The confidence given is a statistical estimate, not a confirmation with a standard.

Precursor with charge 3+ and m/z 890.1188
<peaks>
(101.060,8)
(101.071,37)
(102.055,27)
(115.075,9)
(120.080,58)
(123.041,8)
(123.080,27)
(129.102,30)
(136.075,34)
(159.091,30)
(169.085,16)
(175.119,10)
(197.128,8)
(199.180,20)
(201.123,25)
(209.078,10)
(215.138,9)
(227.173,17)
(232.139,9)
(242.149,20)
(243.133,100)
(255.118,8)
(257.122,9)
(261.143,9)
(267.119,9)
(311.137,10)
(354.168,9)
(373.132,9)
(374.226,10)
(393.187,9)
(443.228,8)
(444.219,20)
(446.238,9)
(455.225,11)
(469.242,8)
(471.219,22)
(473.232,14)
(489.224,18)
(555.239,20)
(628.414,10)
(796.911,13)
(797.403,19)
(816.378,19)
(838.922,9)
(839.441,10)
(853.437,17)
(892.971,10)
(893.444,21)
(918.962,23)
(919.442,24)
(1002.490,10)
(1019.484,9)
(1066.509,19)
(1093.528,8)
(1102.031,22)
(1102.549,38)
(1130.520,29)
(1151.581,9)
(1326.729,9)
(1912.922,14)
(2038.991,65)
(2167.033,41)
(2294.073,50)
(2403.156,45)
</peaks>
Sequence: AGEDTVTGTLQASASSIHALQQQLEL (uncertain, 60%)
Peak identities:
* 261.143 = y2+ +EL
* 374.226 = y3+ +L
* 373.132 = b4+
* 2038.991 = b21+
* 2167.033 = b22+ +Q
* 243.133 = y2-H2O+
* 853.437 = y16-H2O++
* 555.239 = b6-H2O+
* 101.071 = a2+
* 102.055 = Imm-E

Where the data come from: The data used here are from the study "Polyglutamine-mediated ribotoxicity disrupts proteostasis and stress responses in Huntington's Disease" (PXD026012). Species in the dataset: Homo sapiens and Mus musculus. The sample: method: HCD, Orbitrap MS/MS peak list (MaxQuant). Proteolysis: trypsin. Charge deconvolution was applied to those fragments whose charge was readable.